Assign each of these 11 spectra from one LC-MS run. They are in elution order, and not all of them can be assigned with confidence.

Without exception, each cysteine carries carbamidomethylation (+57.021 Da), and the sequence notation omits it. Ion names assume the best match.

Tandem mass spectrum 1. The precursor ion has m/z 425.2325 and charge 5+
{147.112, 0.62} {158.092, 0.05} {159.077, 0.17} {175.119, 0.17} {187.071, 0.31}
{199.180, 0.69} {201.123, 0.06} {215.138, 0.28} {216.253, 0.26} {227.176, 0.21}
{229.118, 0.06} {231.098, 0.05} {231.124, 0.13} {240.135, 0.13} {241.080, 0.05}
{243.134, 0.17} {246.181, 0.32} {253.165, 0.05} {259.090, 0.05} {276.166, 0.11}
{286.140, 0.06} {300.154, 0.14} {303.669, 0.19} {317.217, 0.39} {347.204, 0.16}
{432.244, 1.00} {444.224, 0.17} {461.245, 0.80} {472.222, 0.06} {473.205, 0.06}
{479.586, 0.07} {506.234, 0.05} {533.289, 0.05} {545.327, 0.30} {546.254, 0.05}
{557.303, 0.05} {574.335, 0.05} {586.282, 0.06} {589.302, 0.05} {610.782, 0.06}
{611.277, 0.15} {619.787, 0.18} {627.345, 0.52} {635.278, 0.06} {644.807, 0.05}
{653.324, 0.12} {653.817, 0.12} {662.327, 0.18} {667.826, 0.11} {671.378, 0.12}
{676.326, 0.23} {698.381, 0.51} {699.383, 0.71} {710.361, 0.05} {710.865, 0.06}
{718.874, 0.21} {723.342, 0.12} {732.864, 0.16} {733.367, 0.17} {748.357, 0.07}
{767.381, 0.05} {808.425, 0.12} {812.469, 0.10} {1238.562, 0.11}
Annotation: y1 at 147.112 | a2 at 199.180 | b2 at 227.176 | y2 at 246.181 | DAV internal at 286.140 | IDA internal at 300.154 | y3 at 317.217 | y4 at 432.244 | y5 at 545.327 | b12²⁺ at 732.864 | b12²⁺ M+1 at 733.367
Interpretation: ILEEEKHINKDDIIDAVK, probability 90%
Molecular formula: C93H156N24O32 | Error: -2.6 ppm | Explained intensity: 34% | Residues whose order the peaks leave open: E3-D12
Likely interfering peptide: LRIEDALNATR [z=3] - y1 at 175.119 | y2 at 276.166 | y3 at 347.204 | y4 at 461.245 | b5 at 627.345 | b6 at 698.381

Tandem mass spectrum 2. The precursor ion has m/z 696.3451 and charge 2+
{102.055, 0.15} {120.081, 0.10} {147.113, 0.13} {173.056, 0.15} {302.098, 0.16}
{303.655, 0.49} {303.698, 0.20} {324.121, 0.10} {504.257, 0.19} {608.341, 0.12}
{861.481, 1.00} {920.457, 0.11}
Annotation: immonium E at 102.055 | immonium F at 120.081 | y1 at 147.113 | b2 at 173.056 | b3 at 302.098 | y5 at 608.341 | y8 at 861.481
Interpretation: DGEQTPGVNFSIK, probability 90%
Molecular formula: C60H94N16O22 | Error: +2.0 ppm | Explained intensity: 62% | Residues whose order the peaks leave open: D1-G2, Q4-T5, P6-V8, N9-I12

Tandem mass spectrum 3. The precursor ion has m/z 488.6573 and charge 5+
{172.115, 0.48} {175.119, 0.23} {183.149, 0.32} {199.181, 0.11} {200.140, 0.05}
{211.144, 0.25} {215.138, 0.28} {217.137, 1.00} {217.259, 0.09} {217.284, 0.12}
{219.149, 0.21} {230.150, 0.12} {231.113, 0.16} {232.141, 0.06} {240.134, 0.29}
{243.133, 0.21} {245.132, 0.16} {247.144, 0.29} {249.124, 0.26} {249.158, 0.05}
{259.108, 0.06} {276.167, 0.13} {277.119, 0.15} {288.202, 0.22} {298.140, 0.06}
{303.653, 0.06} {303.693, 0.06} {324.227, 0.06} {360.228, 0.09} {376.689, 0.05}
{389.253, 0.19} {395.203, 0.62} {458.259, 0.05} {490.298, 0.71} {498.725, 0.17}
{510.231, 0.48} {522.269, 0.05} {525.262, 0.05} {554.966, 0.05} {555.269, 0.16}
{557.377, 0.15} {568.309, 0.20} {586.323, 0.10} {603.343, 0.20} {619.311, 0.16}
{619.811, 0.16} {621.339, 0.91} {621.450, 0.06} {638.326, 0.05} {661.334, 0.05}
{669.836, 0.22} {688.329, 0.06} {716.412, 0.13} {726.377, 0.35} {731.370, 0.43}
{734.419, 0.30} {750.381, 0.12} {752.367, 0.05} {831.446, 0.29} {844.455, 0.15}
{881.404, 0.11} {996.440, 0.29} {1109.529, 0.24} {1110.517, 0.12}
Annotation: y1 at 175.119 | a2 at 217.137 | y2 at 232.141 | b2 at 245.132 | PII internal at 324.227 | y6²⁺ at 376.689 | y3 at 395.203 | TKID internal at 458.259 | y8²⁺ at 498.725 | y4 at 510.231 | y9²⁺ at 555.269 | y10²⁺ at 619.311 | y10²⁺ M+1 at 619.811 | y5 at 638.326 | y11²⁺ at 669.836 | y12²⁺ at 726.377 | y6 at 752.367 | y14²⁺ at 831.446 | b14²⁺ at 844.455 | y7 at 881.404 | y8 at 996.440 | y9 at 1109.529
Interpretation: MIEFEKPIITKIDENKDYGR, probability 99%
Molecular formula: C109H175N27O34S | Error: -0.6 ppm | Explained intensity: 39% | Residues whose order the peaks leave open: M1-I2, E3-K6, P7-I8

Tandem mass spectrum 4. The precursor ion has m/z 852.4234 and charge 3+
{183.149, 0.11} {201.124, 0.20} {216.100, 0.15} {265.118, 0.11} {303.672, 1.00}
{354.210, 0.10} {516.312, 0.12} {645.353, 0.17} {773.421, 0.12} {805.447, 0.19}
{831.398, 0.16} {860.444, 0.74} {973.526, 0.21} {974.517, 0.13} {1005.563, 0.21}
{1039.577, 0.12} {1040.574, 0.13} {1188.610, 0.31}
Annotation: LS internal at 201.124 | a3 at 216.100 | TY internal at 265.118 | y4 at 516.312 | y5 at 645.353 | y7 at 860.444 | y8 at 973.526 | y10 at 1188.610
Interpretation: GADNNKDQTYFLSQLSQEQLQK, probability 90%
Molecular formula: C109H171N31O40 | Error: +7.2 ppm | Explained intensity: 47% | Residues whose order the peaks leave open: G1-L12, S13-Q14, S16-Q17, Q19-K22

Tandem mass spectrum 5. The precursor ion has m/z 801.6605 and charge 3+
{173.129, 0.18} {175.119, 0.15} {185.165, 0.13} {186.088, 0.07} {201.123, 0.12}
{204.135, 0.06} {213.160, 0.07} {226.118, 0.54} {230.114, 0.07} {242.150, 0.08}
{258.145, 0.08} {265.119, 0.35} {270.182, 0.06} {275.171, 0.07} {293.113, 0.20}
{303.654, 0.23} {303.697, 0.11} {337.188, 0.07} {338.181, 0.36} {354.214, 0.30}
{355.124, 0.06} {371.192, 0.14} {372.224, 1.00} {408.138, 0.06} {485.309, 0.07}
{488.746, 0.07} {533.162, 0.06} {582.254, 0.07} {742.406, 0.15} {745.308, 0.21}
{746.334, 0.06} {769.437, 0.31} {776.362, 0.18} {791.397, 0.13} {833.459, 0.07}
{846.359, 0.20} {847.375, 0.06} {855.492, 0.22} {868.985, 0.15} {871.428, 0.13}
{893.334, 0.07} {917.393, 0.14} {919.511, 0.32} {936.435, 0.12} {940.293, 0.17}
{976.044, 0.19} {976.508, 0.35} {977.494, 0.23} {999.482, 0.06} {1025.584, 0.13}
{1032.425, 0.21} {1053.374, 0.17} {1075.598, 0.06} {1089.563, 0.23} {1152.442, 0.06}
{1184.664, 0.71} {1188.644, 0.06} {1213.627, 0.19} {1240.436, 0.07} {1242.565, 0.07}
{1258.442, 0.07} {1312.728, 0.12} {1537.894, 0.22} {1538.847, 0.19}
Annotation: y1 at 175.119 | y2 at 338.181 | y4 at 582.254 | y5 at 745.308 | y6 at 846.359 | b8 at 893.334 | y7 at 917.393 | y8 at 1032.425 | b11-H2O at 1240.436 | b11 at 1258.442
Interpretation: DGYSFHADYDSLDATYEDYR, probability 90%
Molecular formula: C106H139N25O40 | Error: -0.6 ppm | Explained intensity: 14% | Residues whose order the peaks leave open: D1-D8, Y9-S11, E17-D18

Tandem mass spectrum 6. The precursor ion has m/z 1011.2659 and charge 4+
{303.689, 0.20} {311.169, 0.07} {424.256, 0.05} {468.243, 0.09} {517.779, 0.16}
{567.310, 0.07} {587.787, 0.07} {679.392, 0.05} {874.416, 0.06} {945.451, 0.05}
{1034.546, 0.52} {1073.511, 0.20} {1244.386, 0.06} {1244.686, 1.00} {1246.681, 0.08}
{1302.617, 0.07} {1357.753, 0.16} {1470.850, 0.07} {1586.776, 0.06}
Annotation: PNV internal at 311.169 | PNVI internal at 424.256 | y4 at 468.243 | y9²⁺ at 517.779 | y5 at 567.310 | b11²⁺ at 587.787 | y12²⁺ at 679.392 | b8 at 874.416 | b9 at 945.451 | y9 at 1034.546 | b10 at 1073.511 | y11 at 1244.686 | b12 at 1302.617 | y12 at 1357.753 | y13 at 1470.850
Interpretation: KATEQTSQAQTQSQSQAEQSNPNVILPIPQELVGTYK, probability 90%
Molecular formula: C172H281N49O63 | Error: +1.3 ppm | Explained intensity: 87% | Residues whose order the peaks leave open: K1-Q8, S13-V24, P27-I28, P29-L32, G34-K37

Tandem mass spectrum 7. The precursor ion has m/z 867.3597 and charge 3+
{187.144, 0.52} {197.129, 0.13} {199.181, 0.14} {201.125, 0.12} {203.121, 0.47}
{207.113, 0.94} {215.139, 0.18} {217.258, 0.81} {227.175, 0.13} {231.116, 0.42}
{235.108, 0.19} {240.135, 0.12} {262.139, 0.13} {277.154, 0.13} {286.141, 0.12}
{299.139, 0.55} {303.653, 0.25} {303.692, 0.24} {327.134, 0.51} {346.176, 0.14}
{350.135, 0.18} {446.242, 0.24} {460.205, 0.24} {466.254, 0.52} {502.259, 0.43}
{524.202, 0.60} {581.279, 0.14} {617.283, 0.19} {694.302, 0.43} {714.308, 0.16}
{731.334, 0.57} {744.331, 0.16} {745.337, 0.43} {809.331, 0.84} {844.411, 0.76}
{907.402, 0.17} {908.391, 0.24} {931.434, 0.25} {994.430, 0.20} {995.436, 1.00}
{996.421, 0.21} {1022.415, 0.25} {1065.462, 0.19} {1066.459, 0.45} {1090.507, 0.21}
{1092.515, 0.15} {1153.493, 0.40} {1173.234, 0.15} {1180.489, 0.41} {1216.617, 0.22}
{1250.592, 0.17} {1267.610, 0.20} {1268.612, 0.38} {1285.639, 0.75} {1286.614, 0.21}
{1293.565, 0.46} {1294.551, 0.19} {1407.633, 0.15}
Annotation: a2 at 207.113 | b2 at 235.108 | y2 at 262.139 | VDA internal at 286.141 | b3 at 350.135 | y4-CH4SO at 460.205 | y4 at 524.202 | y6 at 694.302 | y7-CH4SO at 745.337 | y7 at 809.331 | y8 at 908.391 | y9-CH4SO at 931.434 | y9 at 995.436 | y10 at 1066.459 | y11 at 1153.493
Interpretation: SFDTGDSMYNSLESASVDAVM[+15.9949]DDK, probability 90%
Molecular formula: C106H162N26O46S2 | Error: -0.2 ppm | Explained intensity: 34% | Residues whose order the peaks leave open: S1-F2, T4-E13, A19-V20, M21-D22, D23-K24

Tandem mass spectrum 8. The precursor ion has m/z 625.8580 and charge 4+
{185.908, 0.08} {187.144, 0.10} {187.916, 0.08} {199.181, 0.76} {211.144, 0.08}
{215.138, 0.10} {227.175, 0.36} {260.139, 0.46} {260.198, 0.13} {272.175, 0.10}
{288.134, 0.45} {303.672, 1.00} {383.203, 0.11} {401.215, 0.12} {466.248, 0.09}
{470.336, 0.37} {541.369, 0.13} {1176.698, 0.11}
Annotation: y3²⁺ at 187.144 | a2 at 199.181 | PL internal at 211.144 | LT internal at 215.138 | b2 at 227.175 | TW-CO internal at 260.139 | y2 at 260.198 | TW internal at 288.134 | LTW internal at 401.215 | y4 at 470.336 | y5 at 541.369 | y12 at 1176.698
Interpretation: ILTWLTLTHNMGLASGHLAPLIK, probability 90%
Molecular formula: C116H190N30O29S | Error: -0.3 ppm | Explained intensity: 68% | Residues whose order the peaks leave open: T3-M11, G12-L18, I22-K23

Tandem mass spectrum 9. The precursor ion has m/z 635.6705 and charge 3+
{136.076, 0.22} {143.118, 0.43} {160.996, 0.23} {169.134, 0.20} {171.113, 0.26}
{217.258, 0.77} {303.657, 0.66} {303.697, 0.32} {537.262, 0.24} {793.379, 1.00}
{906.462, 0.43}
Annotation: a2 at 143.118 | b2 at 171.113 | y5 at 537.262 | y8 at 793.379 | y9 at 906.462
Interpretation: GIIELSTDAVIGQAFDAGK, probability 60%

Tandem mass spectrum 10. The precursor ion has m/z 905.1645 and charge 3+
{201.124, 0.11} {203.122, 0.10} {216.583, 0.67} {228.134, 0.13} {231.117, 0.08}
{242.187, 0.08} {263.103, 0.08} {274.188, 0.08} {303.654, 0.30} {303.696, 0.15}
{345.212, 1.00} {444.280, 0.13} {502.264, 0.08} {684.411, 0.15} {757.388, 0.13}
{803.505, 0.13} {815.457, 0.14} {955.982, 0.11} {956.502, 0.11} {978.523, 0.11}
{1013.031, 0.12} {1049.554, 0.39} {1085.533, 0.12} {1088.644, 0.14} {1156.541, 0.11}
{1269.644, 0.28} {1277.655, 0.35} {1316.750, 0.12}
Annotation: b2 at 242.187 | y3 at 345.212 | y4 at 444.280 | y7 at 803.505 | b17²⁺ at 955.982 | b9 at 1085.533 | y10 at 1088.644 | b10 at 1156.541 | b11 at 1269.644 | y12 at 1316.750
Interpretation: IKAYHDLEDALKDIDAVLFVVPTK, probability 90%
Molecular formula: C126H201N29O37 | Error: -0.8 ppm | Explained intensity: 40% | Residues whose order the peaks leave open: I1-K2, A3-D9, D13-I14, D15-V17, L18-V20, P22-K24

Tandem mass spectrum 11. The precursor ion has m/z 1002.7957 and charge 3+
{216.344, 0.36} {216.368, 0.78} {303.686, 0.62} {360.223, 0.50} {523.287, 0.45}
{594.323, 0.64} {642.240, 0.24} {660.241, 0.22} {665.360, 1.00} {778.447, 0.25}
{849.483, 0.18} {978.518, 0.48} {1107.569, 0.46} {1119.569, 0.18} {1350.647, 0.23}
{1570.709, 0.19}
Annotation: y3 at 360.223 | y4 at 523.287 | y5 at 594.323 | b7-H2O at 642.240 | b7 at 660.241 | y6 at 665.360 | y7 at 778.447 | y8 at 849.483 | y9 at 978.518 | y10 at 1107.569 | y12 at 1350.647
Interpretation: DTDGDGVIDQYGSLGYGWEEALAAYNVK, probability 90%
Molecular formula: C133H192N32O48 | Error: +2.9 ppm | Explained intensity: 69% | Residues whose order the peaks leave open: D1-V7, I8-Y16, G17-W18, N26-K28

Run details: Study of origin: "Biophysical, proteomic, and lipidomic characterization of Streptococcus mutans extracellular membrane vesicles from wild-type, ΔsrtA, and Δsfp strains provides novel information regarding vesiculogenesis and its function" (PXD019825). Derived from Streptococcus mutans serotype C. Conditions of this sample: material: cytoplasmic membrane; medium: Terleckyj defined medium; genotype: wild type. Peptides were generated by digestion with trypsin. These spectra were measured on Q Exactive HF.